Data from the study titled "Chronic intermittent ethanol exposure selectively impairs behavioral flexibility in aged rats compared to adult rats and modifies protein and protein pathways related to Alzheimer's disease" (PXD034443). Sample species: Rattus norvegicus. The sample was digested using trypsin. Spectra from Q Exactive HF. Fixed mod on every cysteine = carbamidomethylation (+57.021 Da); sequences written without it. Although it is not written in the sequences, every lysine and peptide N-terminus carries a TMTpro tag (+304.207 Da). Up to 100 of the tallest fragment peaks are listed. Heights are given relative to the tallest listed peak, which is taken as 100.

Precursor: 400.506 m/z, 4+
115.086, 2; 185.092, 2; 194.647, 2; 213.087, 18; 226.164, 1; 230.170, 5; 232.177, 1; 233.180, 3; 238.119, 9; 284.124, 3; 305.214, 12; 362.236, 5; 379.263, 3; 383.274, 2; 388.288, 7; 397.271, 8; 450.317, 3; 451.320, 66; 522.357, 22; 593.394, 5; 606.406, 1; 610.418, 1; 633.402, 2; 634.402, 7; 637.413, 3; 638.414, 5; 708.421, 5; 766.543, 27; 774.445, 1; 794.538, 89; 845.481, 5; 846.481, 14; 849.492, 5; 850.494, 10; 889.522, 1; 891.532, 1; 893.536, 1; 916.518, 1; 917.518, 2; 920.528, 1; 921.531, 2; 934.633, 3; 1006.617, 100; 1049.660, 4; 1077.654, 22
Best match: GKPDAAK
Certainty: very strong, 99%
Modified residues: only the fixed ones
Calculated monoisotopic mass: 1597.9973 Da
Intensity explained: 77%
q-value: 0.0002
Fragment assignments: {"y1": 451.320, "y1++": 226.164, "y2": 522.357, "y3": 593.394, "y4": 708.421, "b1": 362.236, "b2": 794.538, "b4": 1006.617, "b5": 1077.654, "a2": 766.543, "a5": 1049.660, "int PD-CO": 185.092, "int PD": 213.087, "int PDA": 284.124, "intact tag": 305.214}